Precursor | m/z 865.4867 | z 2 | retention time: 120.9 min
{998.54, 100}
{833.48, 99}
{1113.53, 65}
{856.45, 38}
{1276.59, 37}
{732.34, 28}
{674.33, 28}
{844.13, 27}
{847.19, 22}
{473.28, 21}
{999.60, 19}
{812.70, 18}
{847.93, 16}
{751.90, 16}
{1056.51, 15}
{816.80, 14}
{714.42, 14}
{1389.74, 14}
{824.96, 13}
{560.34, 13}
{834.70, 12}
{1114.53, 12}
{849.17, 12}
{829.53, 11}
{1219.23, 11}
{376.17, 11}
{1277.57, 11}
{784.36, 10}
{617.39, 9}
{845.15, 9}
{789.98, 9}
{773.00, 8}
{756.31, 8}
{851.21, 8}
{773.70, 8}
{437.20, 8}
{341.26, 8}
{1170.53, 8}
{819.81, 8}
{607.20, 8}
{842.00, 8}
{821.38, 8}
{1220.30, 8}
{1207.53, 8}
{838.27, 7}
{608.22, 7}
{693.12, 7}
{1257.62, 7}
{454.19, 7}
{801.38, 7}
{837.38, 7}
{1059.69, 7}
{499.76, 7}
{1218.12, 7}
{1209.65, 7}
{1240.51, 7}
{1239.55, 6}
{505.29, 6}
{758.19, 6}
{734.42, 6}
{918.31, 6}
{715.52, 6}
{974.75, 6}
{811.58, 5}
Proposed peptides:
* QVLLYDPQVNSPK[TMT6plex] (prob. 99%)
Elemental formula: C76[13C]4H129N18[15N]O23 | Calculated mass: 1728.9613 Da | Precursor error: -1.4 ppm | Backbone bonds with an ion: 10 of 12 | From protein: Cullin-5 (Cul5, Q9D5V5) | Location: 646-658 | Species: Mus musculus | Order not shown by the fragments: Q1-V2, Q8-V9
Peak identities: b3 (341.26) | y1 (376.17) | b4-NH3 (437.20) | b4 (454.19) | y2 (473.28) | y7 2+ (499.76) | y3 (560.34) | b5 (617.39) | y4 (674.33) | b6-H2O (714.42) | b6-H2O iso1 (715.52) | b6 (732.34) | y11 2+ (751.90) | y5-NH3 (756.31) | b7 (829.53) | precursor-H2O 2+ (856.45) | y7 (998.54) | y7 iso1 (999.60) | b9 (1056.51) | y8 (1113.53) | y8 iso1 (1114.53) | b10 (1170.53) | b11-H2O (1239.55) | b11-NH3 (1240.51) | b11 (1257.62) | y9 (1276.59) | y9 iso1 (1277.57) | y10 (1389.74)

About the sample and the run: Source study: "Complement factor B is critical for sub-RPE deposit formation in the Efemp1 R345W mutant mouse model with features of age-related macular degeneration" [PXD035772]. This sample is of Mus musculus origin. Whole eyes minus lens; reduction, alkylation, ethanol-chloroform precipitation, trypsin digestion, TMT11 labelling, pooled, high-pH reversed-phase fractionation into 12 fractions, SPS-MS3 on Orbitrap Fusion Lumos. Digestion enzyme: trypsin. The mass spectrometer used was Orbitrap Fusion Lumos, with CID as the fragmentation method. Fragment tolerance: 0.5 m/z.